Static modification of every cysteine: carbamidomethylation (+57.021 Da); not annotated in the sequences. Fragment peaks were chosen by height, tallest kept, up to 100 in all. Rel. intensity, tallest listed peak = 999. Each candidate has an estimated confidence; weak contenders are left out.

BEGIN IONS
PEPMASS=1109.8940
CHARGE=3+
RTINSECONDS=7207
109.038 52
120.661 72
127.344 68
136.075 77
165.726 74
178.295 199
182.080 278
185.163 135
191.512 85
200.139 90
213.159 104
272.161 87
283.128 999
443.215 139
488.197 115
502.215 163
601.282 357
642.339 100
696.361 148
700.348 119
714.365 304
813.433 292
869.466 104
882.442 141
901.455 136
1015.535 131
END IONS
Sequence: VIDDSALVSLTASSIQNILEAAFTENTAGITY (prob. 60%)
Peak annotations: y2 = 283.128; b6 = 601.282; b7 = 714.365; b8 = 813.433; y1 = 182.080; b7-H2O = 696.361; b9-H2O = 882.442; b4 = 443.215; a2 = 185.163; b2 = 213.159; internal-SAL = 272.161; imm(Y) = 136.075

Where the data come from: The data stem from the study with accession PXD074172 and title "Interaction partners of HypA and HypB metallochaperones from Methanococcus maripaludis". Organism(s): Methanococcus maripaludis. Experimental condition: material: Strep-Tactin affinity-purified protein complexes. Protein digestion was performed with trypsin. For these measurements the instrument was Orbitrap Fusion Lumos.